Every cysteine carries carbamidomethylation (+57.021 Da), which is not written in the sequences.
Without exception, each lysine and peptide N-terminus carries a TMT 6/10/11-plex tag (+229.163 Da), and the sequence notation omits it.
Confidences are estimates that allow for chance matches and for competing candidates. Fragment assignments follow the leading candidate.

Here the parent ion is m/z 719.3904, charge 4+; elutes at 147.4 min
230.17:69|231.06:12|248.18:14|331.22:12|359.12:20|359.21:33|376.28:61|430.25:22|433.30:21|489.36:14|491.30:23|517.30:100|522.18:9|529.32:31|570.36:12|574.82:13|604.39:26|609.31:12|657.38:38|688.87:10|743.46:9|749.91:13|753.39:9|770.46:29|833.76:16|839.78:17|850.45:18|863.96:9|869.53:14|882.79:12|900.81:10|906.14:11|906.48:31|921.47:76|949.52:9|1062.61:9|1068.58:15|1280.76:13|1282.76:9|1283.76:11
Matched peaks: y1 376.28; y2 491.30; y3 604.39; y6^2 517.30; y7^2 574.82; y9^2 688.87; y10^2 753.39; b1 359.21; b2 430.25; b3 529.32; b4 657.38; b5 770.46; b6 869.53; b11^2 749.91; b13^2 863.96; b14^2 921.47; b19^3 833.76; y4-NH3 743.46; a1 331.22; whole tag 230.17
Best hit: EAVQLVNTREEVEDLCRLDK, probability 99%
Monoisotopic mass: 2873.5323 Da
Mass error: +0.1 ppm
Bond coverage: 13 of 19
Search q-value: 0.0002
Organism: Homo sapiens
Neutral mass: 2873.532 Da
Order not fixed by the main ion series: N7-E10, V12-E13, L15-R17

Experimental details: The sample was taken from Homo sapiens. Sample details: material: lung tissue; clinical group: never-smoker lung adenocarcinoma without EGFR or ALK alteration; extract: tryptic peptides, high-pH reversed-phase fraction, global proteome; fraction: 24. The digestion used trypsin. Mass spectrometer Q Exactive, fragmentation HCD.